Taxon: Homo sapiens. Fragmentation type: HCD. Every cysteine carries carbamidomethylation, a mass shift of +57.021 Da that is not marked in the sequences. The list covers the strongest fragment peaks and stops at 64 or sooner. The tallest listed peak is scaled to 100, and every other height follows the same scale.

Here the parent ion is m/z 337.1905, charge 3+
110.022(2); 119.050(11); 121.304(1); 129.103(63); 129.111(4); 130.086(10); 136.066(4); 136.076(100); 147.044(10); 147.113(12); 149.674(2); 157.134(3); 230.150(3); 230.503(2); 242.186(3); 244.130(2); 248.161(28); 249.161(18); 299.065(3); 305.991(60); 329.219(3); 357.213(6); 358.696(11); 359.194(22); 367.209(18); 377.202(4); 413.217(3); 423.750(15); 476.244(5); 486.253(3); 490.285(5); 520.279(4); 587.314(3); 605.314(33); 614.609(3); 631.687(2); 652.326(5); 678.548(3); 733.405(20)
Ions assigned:
mz,ion
147.113,y(1) +K
248.161,y(2) +T
377.202,y(3) +E
490.285,y(4) +L
605.314,y(5) +D
733.405,y(6) +K
367.209,y(6)++
423.750,y(7)++ +I
520.279,b(4)
129.103,y(1)-H2O
130.086,y(1)-NH3
230.150,y(2)-H2O
359.194,y(3)-H2O
358.696,y(6)-NH3++
249.161,a(2)
242.186,internal IK
244.130,internal KD
357.213,internal IKD
486.253,internal KDLE
136.076,imm. Y
Suggested sequence: YIKDLETK (0.99)
Modified residues: none
Theoretical neutral mass: 1008.5492 Da
Mass error: +0.5 ppm
Matched intensity: 75%